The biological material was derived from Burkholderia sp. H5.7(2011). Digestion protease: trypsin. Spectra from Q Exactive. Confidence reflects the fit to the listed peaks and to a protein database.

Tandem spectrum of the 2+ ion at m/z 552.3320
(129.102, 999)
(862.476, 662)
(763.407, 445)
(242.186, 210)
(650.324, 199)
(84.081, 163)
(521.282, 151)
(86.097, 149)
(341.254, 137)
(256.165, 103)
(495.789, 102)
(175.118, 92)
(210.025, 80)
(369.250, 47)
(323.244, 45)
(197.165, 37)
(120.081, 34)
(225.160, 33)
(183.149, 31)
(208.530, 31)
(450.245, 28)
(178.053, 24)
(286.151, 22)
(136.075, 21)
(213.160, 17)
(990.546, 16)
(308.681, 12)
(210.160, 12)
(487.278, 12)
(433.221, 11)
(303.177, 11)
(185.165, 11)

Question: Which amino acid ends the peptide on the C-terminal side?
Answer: Arginine, i.e. R.

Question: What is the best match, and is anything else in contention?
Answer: LKVLEAFQR, very strong, 99%

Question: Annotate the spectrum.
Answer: 862.48 (y7); 763.41 (y6); 242.19 (b2); 650.32 (y5); 84.08 (immonium K-17); 521.28 (y4); 86.10 (immonium L/I); 341.25 (b3); 495.79 (y8^2+); 175.12 (y1); 323.24 (b3-18); 120.08 (immonium F); 225.16 (b2-17); 450.25 (y3); 286.15 (y2-17); 213.16 (int. VL); 487.28 (y8-17^2+); 433.22 (y3-17); 303.18 (y2); 185.17 (int. VL-28)